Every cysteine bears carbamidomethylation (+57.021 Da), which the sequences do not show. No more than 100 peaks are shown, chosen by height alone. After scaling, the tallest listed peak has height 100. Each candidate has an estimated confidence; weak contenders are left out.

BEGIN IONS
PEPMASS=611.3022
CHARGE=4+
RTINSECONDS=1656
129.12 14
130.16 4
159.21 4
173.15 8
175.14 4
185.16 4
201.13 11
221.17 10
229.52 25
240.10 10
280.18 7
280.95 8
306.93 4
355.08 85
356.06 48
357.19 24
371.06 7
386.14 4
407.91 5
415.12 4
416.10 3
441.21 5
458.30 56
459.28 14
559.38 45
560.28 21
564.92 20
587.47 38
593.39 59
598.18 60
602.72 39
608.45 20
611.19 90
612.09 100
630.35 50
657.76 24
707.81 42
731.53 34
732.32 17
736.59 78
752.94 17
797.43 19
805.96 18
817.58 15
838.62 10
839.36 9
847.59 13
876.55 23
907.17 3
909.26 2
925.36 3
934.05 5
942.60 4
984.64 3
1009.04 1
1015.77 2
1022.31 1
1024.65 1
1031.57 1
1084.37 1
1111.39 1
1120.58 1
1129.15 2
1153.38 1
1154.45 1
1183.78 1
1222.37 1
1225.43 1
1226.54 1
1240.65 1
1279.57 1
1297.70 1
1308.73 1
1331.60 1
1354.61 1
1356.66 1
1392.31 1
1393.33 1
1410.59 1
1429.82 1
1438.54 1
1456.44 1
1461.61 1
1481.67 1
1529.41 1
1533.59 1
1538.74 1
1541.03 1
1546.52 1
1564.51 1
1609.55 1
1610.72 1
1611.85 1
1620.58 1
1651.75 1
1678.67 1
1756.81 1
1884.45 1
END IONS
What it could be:
- QKEAGLSQSHDDLSNTTATPSVR [probable, 90%]
Precursor mass error: +0.6 ppm | Measured neutral mass: 2441.180 Da
Peak identities:
y1: 175.14
y4: 458.30
y5: 559.38
y5(2+): 280.18
y6: 630.35
y7: 731.53
b2(2+): 129.12
b3: 386.14
b15(2+): 805.96
b17(2+): 907.17
b18(2+): 942.60
y4-17: 441.21
y11-18(2+): 564.92
b2-17: 240.10
b16-18(2+): 847.59
b4(2+) or y4(2+): 229.52
y4 iso1: 459.28
y5 iso1: 560.28

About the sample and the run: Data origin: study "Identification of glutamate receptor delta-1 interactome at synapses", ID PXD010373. In terms of species, the sample is from Mus musculus. Digestion: trypsin. How were the spectra acquired? On Orbitrap Fusion Lumos, using HCD. Fragment tolerance: 0.5 m/z.